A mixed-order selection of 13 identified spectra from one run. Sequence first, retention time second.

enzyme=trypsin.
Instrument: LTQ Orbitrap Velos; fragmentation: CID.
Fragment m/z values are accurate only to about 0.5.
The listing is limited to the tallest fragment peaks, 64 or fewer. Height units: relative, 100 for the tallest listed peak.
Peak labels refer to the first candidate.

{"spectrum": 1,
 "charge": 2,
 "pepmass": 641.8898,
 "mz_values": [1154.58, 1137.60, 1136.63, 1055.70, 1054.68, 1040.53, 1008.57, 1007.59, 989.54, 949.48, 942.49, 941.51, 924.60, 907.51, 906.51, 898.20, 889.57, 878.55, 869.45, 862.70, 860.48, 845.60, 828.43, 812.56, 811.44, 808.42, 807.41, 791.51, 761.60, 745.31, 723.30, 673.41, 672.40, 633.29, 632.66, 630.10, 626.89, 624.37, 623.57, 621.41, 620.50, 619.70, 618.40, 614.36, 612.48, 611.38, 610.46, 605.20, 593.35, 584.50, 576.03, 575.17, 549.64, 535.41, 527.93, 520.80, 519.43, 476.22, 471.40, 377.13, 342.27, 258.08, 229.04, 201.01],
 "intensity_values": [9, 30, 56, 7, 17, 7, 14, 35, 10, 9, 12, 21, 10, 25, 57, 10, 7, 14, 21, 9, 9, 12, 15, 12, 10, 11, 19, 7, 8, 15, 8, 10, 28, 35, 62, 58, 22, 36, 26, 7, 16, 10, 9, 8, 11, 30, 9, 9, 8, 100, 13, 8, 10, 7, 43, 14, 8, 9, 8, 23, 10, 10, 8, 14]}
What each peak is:
- y3, 377.13
- y4, 476.22
- y5, 575.17
- y6, 672.40
- y7, 828.43
- y8, 941.51
- y8(2+), 471.40
- y9, 1054.68
- y9(2+), 527.93
- y10(2+), 584.50
- b2, 229.04
- b3, 342.27
- b5, 611.38
- b7, 807.41
- b8, 906.51
- b9, 1007.59
- b10, 1136.63
- y2-H2O, 258.08
- y7-NH3, 811.44
- b5-H2O, 593.35
- b8-NH3, 889.57
- b9-H2O, 989.54
- a2, 201.01
- a8, 878.55
- parent-H2O(2+), 632.66
- b5 13C, 612.48
- y6 13C, 673.41
- b7 13C, 808.42
- b8 13C, 907.51
- y8 13C, 942.49
- b9 13C, 1008.57
- y9 13C, 1055.70
- b10 13C, 1137.60
First choice: DIILRPVVTEK
ID confidence: 0.99
Eluted at 45.6 min

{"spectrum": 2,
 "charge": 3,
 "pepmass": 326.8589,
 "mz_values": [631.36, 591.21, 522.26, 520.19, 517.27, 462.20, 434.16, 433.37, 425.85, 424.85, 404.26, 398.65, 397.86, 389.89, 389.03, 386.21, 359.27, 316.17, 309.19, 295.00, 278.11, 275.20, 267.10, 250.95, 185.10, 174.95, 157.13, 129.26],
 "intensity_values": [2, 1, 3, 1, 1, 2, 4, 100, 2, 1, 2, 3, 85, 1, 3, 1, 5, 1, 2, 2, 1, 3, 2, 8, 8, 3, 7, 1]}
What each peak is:
- y2, 275.20
- y3, 404.26
- y4, 517.27
- y5, 631.36
- y6(2+), 397.86
- y7(2+), 433.37
- b2, 185.10
- b4, 462.20
- y4-NH3(2+), 250.95
- a2, 157.13
First choice: LAYNIEKK
ID confidence: 0.99
Eluted at 22.8 min

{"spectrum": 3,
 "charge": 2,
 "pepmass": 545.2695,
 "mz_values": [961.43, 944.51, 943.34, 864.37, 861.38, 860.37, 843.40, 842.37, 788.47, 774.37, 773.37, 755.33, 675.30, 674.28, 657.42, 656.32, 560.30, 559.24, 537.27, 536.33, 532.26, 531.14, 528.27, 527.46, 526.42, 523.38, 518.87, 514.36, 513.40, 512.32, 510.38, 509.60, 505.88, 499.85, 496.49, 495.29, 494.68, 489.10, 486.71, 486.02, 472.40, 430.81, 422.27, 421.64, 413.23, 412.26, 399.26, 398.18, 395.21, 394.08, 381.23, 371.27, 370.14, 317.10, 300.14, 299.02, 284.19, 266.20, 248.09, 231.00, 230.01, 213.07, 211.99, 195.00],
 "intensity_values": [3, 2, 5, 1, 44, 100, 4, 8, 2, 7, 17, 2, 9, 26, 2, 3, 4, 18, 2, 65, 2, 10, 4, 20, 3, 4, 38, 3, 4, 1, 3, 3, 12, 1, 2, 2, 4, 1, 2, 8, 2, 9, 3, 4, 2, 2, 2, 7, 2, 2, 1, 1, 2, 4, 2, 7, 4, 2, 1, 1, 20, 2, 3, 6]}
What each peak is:
- y2, 284.19
- y3, 412.26
- y4, 559.24
- y5, 674.28
- y6, 773.37
- y7, 860.37
- y7(2+), 430.81
- y8(2+), 494.68
- b2, 230.01
- b3, 317.10
- b5, 531.14
- b8, 943.34
- y2-H2O, 266.20
- y5-H2O, 656.32
- y7-H2O, 842.37
- b2-H2O, 211.99
- b3-H2O, 299.02
- b4-H2O, 398.18
- parent-H2O(2+), 536.33
- b5 13C, 532.26
- y4 13C, 560.30
- y5 13C, 675.30
- y6 13C, 774.37
- y7 13C, 861.38
- b8 13C, 944.51
First choice: TQSVDFQHK
ID confidence: 0.99
Eluted at 20.0 min

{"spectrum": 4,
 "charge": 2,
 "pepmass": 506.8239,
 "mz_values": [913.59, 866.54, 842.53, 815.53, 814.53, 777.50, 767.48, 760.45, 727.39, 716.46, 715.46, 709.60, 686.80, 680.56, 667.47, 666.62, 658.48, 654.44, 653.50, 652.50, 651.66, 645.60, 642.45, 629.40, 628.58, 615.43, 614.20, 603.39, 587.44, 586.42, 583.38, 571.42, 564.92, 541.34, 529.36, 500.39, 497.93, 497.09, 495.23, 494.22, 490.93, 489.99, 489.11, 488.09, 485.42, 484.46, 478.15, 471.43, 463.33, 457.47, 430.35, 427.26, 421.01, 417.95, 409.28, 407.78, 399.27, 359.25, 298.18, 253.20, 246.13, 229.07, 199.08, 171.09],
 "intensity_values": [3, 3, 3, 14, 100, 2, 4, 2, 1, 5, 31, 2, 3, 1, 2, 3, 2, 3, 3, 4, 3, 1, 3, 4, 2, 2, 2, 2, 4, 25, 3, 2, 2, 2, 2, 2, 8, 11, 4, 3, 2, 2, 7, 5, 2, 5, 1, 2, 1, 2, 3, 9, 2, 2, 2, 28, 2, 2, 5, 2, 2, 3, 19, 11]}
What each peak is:
- y3, 359.25
- y4, 430.35
- y5, 529.36
- y6, 586.42
- y7, 715.46
- y8, 814.53
- y8(2+), 407.78
- y9, 913.59
- y9(2+), 457.47
- b2, 199.08
- b3, 298.18
- b4, 427.26
- b6, 583.38
- b7, 654.44
- b8, 767.48
- b9, 866.54
- a2, 171.09
- y6 13C, 587.44
- y7 13C, 716.46
- y8 13C, 815.53
First choice: VVVEGVAIVK
ID confidence: 0.99
Eluted at 44.4 min

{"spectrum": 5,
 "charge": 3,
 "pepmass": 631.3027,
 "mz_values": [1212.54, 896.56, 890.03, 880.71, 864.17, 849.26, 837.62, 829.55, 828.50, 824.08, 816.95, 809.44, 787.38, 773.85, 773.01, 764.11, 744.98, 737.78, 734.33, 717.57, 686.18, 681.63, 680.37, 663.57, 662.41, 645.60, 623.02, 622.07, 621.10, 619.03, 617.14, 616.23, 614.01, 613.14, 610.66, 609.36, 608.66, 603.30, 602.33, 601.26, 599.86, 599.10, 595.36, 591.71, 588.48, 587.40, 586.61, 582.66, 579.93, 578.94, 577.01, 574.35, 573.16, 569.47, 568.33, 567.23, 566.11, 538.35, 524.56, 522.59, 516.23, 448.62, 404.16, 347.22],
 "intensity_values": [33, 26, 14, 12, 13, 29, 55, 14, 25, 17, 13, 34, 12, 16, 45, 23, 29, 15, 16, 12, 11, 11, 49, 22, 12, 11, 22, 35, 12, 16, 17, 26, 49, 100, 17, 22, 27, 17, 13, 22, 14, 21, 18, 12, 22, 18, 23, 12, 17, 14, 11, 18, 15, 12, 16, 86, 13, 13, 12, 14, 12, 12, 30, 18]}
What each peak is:
- y3, 347.22
- y4, 404.16
- y5, 567.23
- y6, 680.37
- y7, 809.44
- y8, 896.56
- y8(2+), 448.62
- y9(2+), 522.59
- y10(2+), 579.93
- y14(2+), 773.01
- y15(2+), 837.62
- b6, 621.10
- b7, 734.33
- b8, 849.26
- b11, 1212.54
- b12(2+), 663.57
- b13(2+), 744.98
- b15(2+), 816.95
- y6-H2O, 662.41
- b6-H2O, 603.30
- y5 13C, 568.33
First choice: AFEASDIDFSELYGSLK
ID confidence: 0.99
Eluted at 77.8 min

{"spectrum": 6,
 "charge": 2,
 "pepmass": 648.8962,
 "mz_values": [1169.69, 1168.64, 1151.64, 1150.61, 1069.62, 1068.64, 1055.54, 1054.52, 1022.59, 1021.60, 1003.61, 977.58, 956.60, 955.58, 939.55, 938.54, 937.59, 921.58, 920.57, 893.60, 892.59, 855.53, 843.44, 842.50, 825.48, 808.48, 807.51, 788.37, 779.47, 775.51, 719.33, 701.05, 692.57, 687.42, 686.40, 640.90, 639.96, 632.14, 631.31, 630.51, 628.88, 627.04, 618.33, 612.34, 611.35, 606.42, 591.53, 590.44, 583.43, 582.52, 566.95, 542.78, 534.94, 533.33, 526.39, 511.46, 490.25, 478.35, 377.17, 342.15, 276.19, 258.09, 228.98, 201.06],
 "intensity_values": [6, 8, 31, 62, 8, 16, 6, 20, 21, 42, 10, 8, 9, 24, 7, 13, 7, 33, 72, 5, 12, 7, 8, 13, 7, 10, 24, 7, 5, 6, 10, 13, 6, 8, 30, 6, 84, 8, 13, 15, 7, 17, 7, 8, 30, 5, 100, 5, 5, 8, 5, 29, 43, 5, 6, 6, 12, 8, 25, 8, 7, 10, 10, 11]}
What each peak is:
- y2, 276.19
- y3, 377.17
- y4, 490.25
- y6, 686.40
- y7, 842.50
- y8, 955.58
- y8(2+), 478.35
- y9, 1068.64
- y9(2+), 534.94
- y10(2+), 591.53
- b2, 228.98
- b3, 342.15
- b5, 611.35
- b7, 807.51
- b8, 920.57
- b9, 1021.60
- b10, 1150.61
- y2-H2O, 258.09
- y7-NH3, 825.48
- y8-H2O, 937.59
- y8-NH3, 938.54
- y10-H2O(2+), 582.52
- b9-H2O, 1003.61
- a2, 201.06
- a7, 779.47
- a8, 892.59
- parent-H2O(2+), 639.96
- b5 13C, 612.34
- y6 13C, 687.42
- b7 13C, 808.48
- y7 13C, 843.44
- b8 13C, 921.58
- y8-NH3 13C, 939.55
- y8 13C, 956.60
- b9 13C, 1022.59
- y9 13C, 1069.62
- b10 13C, 1151.64
First choice: DIILRPVITEK
ID confidence: 0.99
Eluted at 49.6 min

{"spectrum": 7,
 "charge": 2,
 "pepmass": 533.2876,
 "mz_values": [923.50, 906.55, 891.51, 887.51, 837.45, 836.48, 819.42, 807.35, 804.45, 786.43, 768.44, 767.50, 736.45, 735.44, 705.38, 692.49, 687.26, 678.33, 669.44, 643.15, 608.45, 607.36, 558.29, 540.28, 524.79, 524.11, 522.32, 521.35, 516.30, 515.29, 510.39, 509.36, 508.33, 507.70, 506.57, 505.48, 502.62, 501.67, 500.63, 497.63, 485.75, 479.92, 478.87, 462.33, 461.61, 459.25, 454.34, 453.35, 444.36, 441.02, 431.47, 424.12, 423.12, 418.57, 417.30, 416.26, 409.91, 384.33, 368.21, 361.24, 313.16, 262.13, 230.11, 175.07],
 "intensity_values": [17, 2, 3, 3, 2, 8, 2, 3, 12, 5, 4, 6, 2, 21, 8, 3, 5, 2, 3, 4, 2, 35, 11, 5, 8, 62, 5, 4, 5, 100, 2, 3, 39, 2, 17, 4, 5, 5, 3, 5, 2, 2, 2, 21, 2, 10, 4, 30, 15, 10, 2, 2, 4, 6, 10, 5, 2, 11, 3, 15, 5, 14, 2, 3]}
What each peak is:
- y1, 175.07
- y2, 262.13
- y3, 361.24
- y4, 508.33
- y5, 607.36
- y6, 735.44
- y6(2+), 368.21
- y7, 836.48
- y8, 923.50
- y8(2+), 462.33
- b3, 230.11
- b5, 459.25
- b6, 558.29
- b7, 705.38
- b8, 804.45
- b9, 891.51
- y7-NH3, 819.42
- y8-NH3, 906.55
- y8-H2O(2+), 453.35
- b4-H2O, 313.16
- b6-H2O, 540.28
- b8-H2O, 786.43
- parent-H2O(2+), 524.11
- y4 13C, 509.36
- y5 13C, 608.45
- y6 13C, 736.45
- y7 13C, 837.45
First choice: AASTQVFVSR
ID confidence: 0.99
Eluted at 29.6 min

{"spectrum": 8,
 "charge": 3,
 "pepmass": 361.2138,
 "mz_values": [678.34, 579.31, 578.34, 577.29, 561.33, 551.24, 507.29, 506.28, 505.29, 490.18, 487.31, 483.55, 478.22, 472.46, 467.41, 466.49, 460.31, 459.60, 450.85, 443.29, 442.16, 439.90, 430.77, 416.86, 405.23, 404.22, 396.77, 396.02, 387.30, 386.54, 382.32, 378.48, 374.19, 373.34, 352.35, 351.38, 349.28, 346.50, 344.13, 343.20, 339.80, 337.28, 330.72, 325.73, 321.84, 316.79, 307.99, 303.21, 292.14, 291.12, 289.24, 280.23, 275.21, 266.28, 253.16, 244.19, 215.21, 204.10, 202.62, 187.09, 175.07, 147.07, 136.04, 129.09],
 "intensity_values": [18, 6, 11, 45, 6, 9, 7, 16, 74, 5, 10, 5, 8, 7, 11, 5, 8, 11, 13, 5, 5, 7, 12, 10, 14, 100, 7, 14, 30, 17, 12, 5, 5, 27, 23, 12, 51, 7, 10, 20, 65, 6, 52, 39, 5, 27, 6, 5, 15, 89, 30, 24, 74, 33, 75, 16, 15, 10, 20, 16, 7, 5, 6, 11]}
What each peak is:
- y1, 147.07
- y2, 204.10
- y3, 291.12
- y4, 404.22
- y4(2+), 202.62
- y5, 505.29
- y5(2+), 253.16
- b4, 478.22
- b5, 577.29
- b5(2+), 289.24
- b6, 678.34
- b6(2+), 339.80
- b8(2+), 439.90
- y1-H2O, 129.09
- b5-H2O(2+), 280.23
- b6-H2O(2+), 330.72
- b8-H2O(2+), 430.77
- y8(2+) or b7(2+), 396.02
- y4 13C, 405.23
- y5 13C, 506.28
- b5 13C, 578.34
First choice: YKVSVTLSGK
ID confidence: 0.99
Eluted at 29.7 min

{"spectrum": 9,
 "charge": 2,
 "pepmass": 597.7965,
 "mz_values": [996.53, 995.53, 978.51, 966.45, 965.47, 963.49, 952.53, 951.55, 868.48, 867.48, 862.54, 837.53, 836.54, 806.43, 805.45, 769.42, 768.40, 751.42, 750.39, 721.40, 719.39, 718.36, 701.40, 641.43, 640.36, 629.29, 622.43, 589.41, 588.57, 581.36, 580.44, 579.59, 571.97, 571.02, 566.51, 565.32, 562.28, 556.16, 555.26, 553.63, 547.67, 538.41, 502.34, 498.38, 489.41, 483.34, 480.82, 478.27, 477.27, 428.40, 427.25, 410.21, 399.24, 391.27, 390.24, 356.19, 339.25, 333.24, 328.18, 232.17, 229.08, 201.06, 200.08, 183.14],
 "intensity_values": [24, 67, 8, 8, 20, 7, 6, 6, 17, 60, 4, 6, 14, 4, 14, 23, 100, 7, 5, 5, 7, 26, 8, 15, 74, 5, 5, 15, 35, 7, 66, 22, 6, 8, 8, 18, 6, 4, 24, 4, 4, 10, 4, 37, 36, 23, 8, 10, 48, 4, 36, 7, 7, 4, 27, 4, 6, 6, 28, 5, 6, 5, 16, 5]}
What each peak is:
- y2, 232.17
- y3, 333.24
- y4, 390.24
- y5, 477.27
- y6, 640.36
- y7, 768.40
- y8, 867.48
- y9, 995.53
- y9(2+), 498.38
- y10(2+), 562.28
- b2, 200.08
- b3, 328.18
- b4, 427.25
- b5, 555.26
- b6, 718.36
- b7, 805.45
- b8, 862.54
- b9, 963.49
- y7-H2O, 750.39
- y7-NH3, 751.42
- y9-NH3, 978.51
- y9-H2O(2+), 489.41
- b2-NH3, 183.14
- b4-NH3, 410.21
- b6-NH3, 701.40
- a4, 399.24
- parent-H2O(2+), 588.57
- y4 13C, 391.27
- b4 13C, 428.40
- y5 13C, 478.27
- b5 13C, 556.16
- y6 13C, 641.43
- b6 13C, 719.39
- y7 13C, 769.42
- b7 13C, 806.43
- y8 13C, 868.48
- y9 13C, 996.53
First choice: AQQVQYSGTGR
ID confidence: 0.99
Eluted at 19.5 min

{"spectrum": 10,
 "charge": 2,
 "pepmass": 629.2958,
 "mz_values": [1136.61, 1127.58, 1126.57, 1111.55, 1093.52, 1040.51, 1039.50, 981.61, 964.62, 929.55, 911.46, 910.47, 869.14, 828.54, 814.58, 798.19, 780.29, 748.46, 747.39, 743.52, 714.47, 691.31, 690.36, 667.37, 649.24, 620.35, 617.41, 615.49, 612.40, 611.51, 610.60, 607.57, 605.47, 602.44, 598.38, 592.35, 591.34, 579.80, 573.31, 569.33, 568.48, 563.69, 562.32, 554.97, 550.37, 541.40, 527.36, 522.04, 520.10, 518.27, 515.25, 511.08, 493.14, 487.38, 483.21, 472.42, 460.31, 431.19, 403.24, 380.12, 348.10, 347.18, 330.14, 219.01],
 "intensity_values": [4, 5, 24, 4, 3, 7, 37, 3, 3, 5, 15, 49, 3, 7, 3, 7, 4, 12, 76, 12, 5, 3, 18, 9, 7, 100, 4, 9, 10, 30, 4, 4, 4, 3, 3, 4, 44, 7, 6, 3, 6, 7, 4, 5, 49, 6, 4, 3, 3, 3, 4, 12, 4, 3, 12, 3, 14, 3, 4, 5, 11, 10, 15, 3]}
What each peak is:
- y3, 347.18
- y4, 460.31
- y5, 591.34
- y6, 690.36
- y7, 747.39
- y8, 910.47
- y9, 1039.50
- y10, 1126.57
- b2, 219.01
- b3, 348.10
- b4, 511.08
- b6, 667.37
- b7, 798.19
- b10, 1111.55
- y5-H2O, 573.31
- b4-H2O, 493.14
- b6-H2O, 649.24
- b7-H2O, 780.29
- b10-H2O, 1093.52
- a4, 483.21
- b3-H2O or y3-NH3, 330.14
- parent-H2O(2+), 620.35
- y5 13C, 592.35
- y6 13C, 691.31
- y7 13C, 748.46
- y9 13C, 1040.51
- y10 13C, 1127.58
First choice: MSEYGVMLAEK
ID confidence: 0.99
Eluted at 47.1 min

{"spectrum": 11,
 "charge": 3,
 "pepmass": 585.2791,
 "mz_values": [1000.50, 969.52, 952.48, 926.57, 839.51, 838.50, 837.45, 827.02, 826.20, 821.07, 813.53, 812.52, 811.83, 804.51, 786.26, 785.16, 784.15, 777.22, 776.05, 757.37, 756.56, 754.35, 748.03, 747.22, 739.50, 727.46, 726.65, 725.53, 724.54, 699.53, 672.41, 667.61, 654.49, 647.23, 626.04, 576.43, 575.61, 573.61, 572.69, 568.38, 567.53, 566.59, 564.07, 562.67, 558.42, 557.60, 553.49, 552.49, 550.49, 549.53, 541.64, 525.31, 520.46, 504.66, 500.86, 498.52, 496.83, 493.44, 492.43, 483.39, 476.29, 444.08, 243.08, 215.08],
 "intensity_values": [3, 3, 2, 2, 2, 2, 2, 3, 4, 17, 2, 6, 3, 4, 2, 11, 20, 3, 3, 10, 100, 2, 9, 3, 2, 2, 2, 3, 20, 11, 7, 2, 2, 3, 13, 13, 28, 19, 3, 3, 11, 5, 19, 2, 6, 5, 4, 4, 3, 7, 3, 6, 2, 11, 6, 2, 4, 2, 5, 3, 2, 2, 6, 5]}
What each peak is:
- y5, 525.31
- y6, 672.41
- y9, 1000.50
- y9(2+), 500.86
- y11(2+), 626.04
- y12(2+), 699.53
- y13(2+), 756.56
- y13(3+), 504.66
- y14(2+), 821.07
- b2, 243.08
- b6, 754.35
- b8, 969.52
- b14(2+), 804.51
First choice: LENM[Oxidation]SYSQLM[Oxidation]GALHK
ID confidence: 0.99
Eluted at 39.4 min

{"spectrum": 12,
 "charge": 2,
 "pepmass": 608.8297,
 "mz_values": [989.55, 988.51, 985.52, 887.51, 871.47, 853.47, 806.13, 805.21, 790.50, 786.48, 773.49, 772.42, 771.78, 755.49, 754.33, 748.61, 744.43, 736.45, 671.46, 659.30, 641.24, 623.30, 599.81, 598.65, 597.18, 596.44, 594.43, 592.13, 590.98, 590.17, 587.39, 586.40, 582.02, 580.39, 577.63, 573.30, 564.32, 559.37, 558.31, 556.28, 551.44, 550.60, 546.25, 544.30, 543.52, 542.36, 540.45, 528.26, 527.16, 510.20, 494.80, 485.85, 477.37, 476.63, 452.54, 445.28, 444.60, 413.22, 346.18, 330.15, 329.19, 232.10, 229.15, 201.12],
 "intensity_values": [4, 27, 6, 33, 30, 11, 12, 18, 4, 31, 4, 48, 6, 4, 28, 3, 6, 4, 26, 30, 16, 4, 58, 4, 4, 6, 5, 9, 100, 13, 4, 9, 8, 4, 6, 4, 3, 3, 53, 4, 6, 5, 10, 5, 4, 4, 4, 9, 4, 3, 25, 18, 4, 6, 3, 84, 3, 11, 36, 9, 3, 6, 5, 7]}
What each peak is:
- y2, 232.10
- y3, 346.18
- y4, 445.28
- y5, 558.31
- y6, 671.46
- y7, 786.48
- y8, 887.51
- y9, 988.51
- y9(2+), 494.80
- y10(2+), 551.44
- b2, 229.15
- b3, 330.15
- b5, 546.25
- b6, 659.30
- b7, 772.42
- b8, 871.47
- b9, 985.52
- y3-NH3, 329.19
- y9-H2O(2+), 485.85
- b4-H2O, 413.22
- b5-H2O, 528.26
- b6-H2O, 641.24
- b7-H2O, 754.33
- b8-H2O, 853.47
- a2, 201.12
- a7, 744.43
- parent-H2O(2+), 599.81
- y5 13C, 559.37
- b7-H2O 13C, 755.49
- b7 13C, 773.49
- y9 13C, 989.55
First choice: DLTTDLIVNGR
ID confidence: 0.99
Eluted at 62.6 min

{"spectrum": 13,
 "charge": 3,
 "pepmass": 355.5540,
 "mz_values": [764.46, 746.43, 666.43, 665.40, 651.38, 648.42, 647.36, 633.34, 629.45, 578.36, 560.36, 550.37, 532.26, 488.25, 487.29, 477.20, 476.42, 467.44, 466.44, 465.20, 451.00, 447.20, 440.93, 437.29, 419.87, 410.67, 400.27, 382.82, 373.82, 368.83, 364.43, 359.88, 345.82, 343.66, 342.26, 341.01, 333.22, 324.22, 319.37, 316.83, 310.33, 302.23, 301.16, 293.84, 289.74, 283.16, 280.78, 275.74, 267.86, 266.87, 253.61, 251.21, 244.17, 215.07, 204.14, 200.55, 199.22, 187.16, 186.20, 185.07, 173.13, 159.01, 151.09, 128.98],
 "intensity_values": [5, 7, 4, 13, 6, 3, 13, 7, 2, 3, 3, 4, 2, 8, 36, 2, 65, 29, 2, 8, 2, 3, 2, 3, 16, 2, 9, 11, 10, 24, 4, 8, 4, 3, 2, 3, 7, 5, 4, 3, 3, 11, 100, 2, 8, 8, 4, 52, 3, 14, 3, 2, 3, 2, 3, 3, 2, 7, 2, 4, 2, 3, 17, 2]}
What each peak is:
- y2, 204.14
- y3, 301.16
- y3(2+), 151.09
- y4, 400.27
- y5, 487.29
- y5(2+), 244.17
- y8(2+), 419.87
- y9(2+), 476.42
- b4, 465.20
- b5, 578.36
- b5(2+), 289.74
- b6, 665.40
- b6(2+), 333.22
- b7, 764.46
- b7(2+), 382.82
- y3-H2O, 283.16
- y9-H2O(2+), 467.44
- b5-H2O, 560.36
- b6-H2O, 647.36
- b7-H2O, 746.43
- b7-H2O(2+), 373.82
- y5 13C, 488.25
- b6-H2O 13C, 648.42
- b6 13C, 666.43
First choice: ILHTISVPGK
ID confidence: 0.99
Eluted at 30.9 min